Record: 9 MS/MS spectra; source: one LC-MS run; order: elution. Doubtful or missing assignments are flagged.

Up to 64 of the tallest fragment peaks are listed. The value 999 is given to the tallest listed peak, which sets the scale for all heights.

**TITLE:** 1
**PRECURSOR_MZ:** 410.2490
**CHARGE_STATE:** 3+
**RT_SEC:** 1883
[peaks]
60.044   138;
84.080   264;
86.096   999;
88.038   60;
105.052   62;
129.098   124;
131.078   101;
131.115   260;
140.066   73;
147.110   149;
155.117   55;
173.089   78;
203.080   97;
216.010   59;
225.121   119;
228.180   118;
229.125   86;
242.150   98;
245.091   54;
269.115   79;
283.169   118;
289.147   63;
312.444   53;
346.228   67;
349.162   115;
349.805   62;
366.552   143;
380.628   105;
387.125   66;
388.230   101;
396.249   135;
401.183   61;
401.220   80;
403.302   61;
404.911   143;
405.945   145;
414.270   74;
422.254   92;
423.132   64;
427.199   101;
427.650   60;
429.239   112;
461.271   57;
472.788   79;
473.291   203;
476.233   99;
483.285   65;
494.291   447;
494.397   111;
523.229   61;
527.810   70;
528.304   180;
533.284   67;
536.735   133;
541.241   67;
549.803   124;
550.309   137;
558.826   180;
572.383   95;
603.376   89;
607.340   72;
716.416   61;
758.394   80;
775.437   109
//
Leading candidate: no confident match

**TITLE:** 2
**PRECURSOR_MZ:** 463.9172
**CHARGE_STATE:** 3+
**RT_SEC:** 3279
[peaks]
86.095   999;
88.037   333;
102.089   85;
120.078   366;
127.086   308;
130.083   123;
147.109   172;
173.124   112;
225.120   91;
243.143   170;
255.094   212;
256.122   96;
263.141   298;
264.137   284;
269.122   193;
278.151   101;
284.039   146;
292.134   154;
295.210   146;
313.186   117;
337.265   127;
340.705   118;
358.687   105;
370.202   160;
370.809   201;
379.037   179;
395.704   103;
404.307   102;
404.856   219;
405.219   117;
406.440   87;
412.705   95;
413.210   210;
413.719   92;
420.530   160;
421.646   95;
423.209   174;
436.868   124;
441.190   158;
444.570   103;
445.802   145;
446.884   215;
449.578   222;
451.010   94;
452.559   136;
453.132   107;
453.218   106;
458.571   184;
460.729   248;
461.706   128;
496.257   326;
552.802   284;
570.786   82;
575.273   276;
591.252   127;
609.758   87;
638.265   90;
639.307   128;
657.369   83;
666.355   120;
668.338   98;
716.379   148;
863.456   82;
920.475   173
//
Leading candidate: NK(carb)IAGFSTHLMK (prob. 75%); (carb)-NKIAGFSTHLMK (prob. 10%)
Assigned peaks (best match): y2 at 278.151, y6 at 716.379, y6^2+ at 358.687, y7 at 863.456, y8 at 920.475, y8^2+ at 460.729, y9^2+ at 496.257, y10^2+ at 552.802, b2-NH3 at 269.122, b8-NH3^2+ at 423.209, immonium L/I at 86.095

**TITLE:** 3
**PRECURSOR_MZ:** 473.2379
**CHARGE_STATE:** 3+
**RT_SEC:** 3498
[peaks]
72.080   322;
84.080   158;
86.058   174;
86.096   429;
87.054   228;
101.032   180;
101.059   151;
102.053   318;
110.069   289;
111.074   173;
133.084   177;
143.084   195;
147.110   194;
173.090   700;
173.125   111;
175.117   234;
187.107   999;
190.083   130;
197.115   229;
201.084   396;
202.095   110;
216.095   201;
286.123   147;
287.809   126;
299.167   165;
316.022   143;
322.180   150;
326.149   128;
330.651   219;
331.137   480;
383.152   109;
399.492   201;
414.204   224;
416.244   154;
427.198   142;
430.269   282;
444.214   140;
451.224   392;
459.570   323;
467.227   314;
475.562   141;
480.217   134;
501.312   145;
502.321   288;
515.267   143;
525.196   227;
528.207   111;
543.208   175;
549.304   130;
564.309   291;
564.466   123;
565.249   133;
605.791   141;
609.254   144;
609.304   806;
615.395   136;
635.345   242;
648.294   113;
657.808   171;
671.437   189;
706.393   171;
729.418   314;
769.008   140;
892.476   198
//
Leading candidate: none found

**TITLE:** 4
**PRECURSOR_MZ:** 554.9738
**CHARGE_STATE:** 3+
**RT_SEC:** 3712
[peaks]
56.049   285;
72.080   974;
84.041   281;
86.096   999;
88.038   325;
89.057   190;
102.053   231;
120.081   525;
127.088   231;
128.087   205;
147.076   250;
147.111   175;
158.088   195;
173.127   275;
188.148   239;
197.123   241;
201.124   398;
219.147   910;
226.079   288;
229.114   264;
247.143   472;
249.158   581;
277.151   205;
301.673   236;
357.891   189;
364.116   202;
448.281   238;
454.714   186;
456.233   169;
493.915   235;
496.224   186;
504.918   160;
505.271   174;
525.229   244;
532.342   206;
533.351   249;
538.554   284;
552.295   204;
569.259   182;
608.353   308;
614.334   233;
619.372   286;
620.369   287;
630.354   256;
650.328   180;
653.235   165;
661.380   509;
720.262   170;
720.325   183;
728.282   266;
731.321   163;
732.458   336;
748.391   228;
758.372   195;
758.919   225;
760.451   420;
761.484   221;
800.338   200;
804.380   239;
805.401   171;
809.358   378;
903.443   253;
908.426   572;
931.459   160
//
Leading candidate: YIVENANVVETIK(carb)K (prob. 45%); YIVENANVVETIKK(carb) (prob. 30%)
Assigned peaks (best match): y1 at 147.111, y4 at 532.342, y5 at 661.380, y6 at 760.451, b2 at 277.151, b4 at 505.271, b7 at 804.380, b8 at 903.443, a2 at 249.158, immonium V at 72.080, immonium L/I at 86.096, immonium E at 102.053

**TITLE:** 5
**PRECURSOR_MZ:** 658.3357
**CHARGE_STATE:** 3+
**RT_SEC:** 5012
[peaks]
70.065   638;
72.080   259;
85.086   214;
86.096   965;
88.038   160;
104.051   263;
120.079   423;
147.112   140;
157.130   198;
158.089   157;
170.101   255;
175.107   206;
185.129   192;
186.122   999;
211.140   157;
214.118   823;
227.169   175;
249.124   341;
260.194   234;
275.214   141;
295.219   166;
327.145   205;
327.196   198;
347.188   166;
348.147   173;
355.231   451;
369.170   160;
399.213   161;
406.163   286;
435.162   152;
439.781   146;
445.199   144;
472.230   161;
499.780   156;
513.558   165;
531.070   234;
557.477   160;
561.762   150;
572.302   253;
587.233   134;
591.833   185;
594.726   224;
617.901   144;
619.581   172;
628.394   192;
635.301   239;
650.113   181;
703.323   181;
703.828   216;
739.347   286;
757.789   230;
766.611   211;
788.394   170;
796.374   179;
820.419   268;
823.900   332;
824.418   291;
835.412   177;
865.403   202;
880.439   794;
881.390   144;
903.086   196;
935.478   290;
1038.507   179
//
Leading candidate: NVLAVAVATEYTFPQAEK plus a sodium ion in place of a proton (+21.982 Da), site not determined (prob. 30%)
Assigned peaks: y1 at 147.112, y3 at 347.188, y5 at 572.302, y7 at 820.419, y12^2+ at 703.323, y14^2+ at 788.394, y15^2+ at 823.900, y16^2+ at 880.439, b2 at 214.118, b3 at 327.196, a2 at 186.122, LAVA internal at 355.231, immonium P at 70.065, immonium V at 72.080, immonium L/I at 86.096, immonium F at 120.079, y12^2+ 13C at 703.828

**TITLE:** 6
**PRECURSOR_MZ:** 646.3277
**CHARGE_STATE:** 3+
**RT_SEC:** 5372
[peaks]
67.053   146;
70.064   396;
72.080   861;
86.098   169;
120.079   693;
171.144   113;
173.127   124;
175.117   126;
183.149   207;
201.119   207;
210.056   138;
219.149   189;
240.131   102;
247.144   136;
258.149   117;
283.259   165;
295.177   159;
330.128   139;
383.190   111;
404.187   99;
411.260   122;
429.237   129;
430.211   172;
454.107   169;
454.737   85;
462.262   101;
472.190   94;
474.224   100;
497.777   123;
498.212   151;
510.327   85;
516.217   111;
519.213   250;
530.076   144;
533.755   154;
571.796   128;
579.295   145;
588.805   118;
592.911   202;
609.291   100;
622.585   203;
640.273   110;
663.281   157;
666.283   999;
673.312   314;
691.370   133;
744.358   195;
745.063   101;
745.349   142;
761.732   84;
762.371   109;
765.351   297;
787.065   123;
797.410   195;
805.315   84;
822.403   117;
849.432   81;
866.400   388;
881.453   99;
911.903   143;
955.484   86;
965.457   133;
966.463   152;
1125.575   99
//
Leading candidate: FVED(me)ASVPIVTVFDNDR (prob. 50%); FVE(me)DASVPIVTVFDNDR (prob. 35%)
Assigned peaks (best match): y1 at 175.117, y3 at 404.187, y4 at 519.213, y5 at 666.283, y6 at 765.351, y7 at 866.400, y8 at 965.457, b2 at 247.144, b7 at 762.371, y8-H2O^2+ at 474.224, y10-H2O^2+ at 579.295, b7-H2O at 744.358, a2 at 219.149, ED(me)A internal at 330.128, PIVT internal at 411.260, PIVTV internal at 510.327, immonium P at 70.064, immonium V at 72.080, immonium L/I at 86.098, immonium F at 120.079, y8 13C at 966.463

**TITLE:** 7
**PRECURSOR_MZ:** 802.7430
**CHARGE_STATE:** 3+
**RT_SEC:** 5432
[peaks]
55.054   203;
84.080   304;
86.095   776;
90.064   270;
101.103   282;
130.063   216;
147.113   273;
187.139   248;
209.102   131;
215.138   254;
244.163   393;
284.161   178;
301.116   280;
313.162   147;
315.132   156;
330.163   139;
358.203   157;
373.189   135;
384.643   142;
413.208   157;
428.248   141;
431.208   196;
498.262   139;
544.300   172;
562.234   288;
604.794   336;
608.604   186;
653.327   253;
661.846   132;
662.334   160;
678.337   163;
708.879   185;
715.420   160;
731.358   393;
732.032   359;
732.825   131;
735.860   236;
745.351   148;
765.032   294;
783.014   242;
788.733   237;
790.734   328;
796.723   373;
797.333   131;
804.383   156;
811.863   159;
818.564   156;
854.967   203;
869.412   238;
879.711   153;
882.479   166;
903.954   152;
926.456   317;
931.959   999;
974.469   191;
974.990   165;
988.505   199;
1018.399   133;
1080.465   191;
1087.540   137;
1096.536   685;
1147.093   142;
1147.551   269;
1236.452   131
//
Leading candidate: LTSEIGEQVQIVGDDLLVTNPK and a potassium ion in place of a proton (+37.956 Da), position not fixed by the fragments (prob. 25%)
Assigned peaks: y1 at 147.113, y2 at 244.163, y3 at 358.203, y11^2+ at 604.794, y17^2+ at 931.959, y18^2+ at 988.505, y20^2+ at 1096.536, y20^3+ at 731.358, b2 at 215.138, b4 at 431.208, b5 at 544.300, y8-NH3 at 882.479, y20-H2O^2+ at 1087.540, b3-H2O at 284.161, b4-H2O at 413.208, a2 at 187.139, parent-H2O^3+ at 796.723, SEI internal at 330.163, LVTN internal at 428.248, immonium K-NH3 at 84.080, immonium L/I at 86.095

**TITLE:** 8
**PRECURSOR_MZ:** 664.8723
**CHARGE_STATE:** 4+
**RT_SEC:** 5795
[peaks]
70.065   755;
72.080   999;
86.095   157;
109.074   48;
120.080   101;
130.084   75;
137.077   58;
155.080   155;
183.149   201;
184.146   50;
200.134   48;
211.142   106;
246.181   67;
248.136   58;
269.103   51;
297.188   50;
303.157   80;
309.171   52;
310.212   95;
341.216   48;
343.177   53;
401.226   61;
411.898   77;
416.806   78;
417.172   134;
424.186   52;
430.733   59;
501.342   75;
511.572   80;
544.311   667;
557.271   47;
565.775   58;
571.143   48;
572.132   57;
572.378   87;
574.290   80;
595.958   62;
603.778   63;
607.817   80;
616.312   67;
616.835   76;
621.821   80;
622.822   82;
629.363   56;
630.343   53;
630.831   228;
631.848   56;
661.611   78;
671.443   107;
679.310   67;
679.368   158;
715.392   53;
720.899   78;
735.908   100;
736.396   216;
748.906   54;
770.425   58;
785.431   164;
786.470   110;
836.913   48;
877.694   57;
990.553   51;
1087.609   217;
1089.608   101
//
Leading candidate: MHGLLK(carb)HADTLPIVPGFDVAGVVVK (prob. 75%)
Assigned peaks: y2 at 246.181, y5 at 501.342, y6 at 572.378, y7 at 671.443, y8 at 786.470, y10 at 990.553, y11 at 1087.609, y11^2+ at 544.311, b2 at 269.103, b7^2+ at 430.733, b10^2+ at 574.290, b11^2+ at 630.831, b12^2+ at 679.368, b13^2+ at 735.908, b14^2+ at 785.431, y1-NH3 at 130.084, b10-NH3^2+ at 565.775, b11-H2O^2+ at 621.821, PG internal at 155.080, LP-CO internal at 183.149, LP internal at 211.142, PIV internal at 310.212, immonium P at 70.065, immonium V at 72.080, immonium L/I at 86.095, immonium F at 120.080

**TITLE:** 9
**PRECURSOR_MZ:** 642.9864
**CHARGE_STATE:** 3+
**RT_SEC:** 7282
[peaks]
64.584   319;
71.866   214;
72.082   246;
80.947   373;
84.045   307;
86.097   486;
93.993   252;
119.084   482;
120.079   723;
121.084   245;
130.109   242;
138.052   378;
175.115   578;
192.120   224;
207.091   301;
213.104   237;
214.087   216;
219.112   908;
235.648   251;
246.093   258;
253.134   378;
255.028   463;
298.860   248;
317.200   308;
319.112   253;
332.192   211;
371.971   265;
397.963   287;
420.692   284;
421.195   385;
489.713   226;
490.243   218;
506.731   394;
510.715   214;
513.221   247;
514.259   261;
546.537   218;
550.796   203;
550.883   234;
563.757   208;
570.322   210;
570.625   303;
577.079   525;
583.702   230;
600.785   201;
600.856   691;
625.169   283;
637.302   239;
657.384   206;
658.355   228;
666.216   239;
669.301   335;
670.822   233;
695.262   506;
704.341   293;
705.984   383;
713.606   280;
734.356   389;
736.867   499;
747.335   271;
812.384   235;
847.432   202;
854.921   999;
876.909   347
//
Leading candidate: not identified

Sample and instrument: Taxonomy: Morus alba. Sample conditions: material: suspension culture cells; extract: total protein, phenol extraction, tryptic digest. Proteolysis was carried out with trypsin. The mass spectrometer used was 6550 iFunnel Q-TOF LC/MS, with CID as the fragmentation method.